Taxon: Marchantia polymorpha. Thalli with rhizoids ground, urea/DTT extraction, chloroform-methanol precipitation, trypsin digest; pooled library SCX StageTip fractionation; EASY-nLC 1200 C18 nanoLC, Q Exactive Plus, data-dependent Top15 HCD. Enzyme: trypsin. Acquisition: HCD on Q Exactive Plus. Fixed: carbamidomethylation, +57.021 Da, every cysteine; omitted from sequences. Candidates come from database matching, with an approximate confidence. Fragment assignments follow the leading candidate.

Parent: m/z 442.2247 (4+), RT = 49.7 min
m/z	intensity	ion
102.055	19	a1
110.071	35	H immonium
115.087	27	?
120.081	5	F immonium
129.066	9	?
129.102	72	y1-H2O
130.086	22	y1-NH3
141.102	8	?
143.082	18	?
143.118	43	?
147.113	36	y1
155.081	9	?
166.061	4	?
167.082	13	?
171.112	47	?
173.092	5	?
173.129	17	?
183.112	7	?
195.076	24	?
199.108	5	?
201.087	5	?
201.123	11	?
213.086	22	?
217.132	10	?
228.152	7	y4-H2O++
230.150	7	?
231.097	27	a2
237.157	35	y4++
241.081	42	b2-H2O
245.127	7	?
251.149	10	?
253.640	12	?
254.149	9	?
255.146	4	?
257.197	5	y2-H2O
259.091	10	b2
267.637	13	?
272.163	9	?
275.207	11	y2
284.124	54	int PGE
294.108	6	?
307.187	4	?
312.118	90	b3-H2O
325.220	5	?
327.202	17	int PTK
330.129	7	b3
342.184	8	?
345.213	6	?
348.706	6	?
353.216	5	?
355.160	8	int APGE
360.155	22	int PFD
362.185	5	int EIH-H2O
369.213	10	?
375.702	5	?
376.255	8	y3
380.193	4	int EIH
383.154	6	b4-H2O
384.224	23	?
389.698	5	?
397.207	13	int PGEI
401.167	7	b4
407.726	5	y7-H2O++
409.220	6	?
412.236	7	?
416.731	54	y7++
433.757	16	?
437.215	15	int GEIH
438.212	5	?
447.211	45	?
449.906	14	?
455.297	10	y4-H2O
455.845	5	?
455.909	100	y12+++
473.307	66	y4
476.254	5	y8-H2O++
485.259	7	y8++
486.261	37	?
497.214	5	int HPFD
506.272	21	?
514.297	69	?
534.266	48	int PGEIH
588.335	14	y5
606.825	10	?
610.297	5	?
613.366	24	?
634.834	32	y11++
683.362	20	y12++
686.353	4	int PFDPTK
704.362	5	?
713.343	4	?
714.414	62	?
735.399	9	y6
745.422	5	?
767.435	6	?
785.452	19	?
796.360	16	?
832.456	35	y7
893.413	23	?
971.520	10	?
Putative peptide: EEAAPGEIHPFDPTKK - 0.99
Modified residues: none
Elemental formula: C79H120N20O26
Calculated monoisotopic mass: 1764.8683 Da
Precursor error: +0.8 ppm
Intensity explained: 54%
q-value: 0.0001